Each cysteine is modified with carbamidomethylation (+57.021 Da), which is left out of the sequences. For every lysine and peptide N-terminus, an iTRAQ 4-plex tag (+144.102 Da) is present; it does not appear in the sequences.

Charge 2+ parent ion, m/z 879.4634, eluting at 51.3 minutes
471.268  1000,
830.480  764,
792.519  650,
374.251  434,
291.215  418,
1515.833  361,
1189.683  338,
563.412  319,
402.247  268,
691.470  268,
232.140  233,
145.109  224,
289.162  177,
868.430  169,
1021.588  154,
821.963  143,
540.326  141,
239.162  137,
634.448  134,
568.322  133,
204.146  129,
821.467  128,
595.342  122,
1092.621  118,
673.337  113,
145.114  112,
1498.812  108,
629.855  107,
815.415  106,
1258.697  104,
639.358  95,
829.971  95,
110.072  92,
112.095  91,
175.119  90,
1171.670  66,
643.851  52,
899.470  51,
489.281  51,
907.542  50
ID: SGLS(ph)PANDTGAKK
Probability correct: 0.99
Alternative assignments: none
Chemical formula: C63[13C]9H125N19[15N]3O26P
Cleavages seen: 12 of 12
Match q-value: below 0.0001
Species: Mus musculus
Observed mass: 1756.912 Da
Stretches of unproven order: none
Fragment matches:
291.215  y_1+
563.412  y_2+
634.448  y_3+
691.470  y_4+
792.519  y_5+
907.542  y_6+
1021.588  y_7+
1092.621  y_8+
1189.683  y_9+
595.342  y_9++
232.140  b_1+
289.162  b_2+
402.247  b_3+
1171.670  y_9-H2O+
1258.697  y_10-H3PO4+
629.855  y_10-H3PO4++
471.268  b_4-H3PO4+
568.322  b_5-H3PO4+
639.358  b_6-H3PO4+
868.430  b_8-H3PO4+
204.146  a_1+
374.251  a_3+
830.480  parent-H3PO4++
145.109  tag ion

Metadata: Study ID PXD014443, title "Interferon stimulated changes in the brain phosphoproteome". Organism(s): Mus musculus. The sample: material: primary astrocytes; extract: singly phosphorylated peptides; fraction: 2. The digest was prepared with trypsin. Instrument: Q Exactive.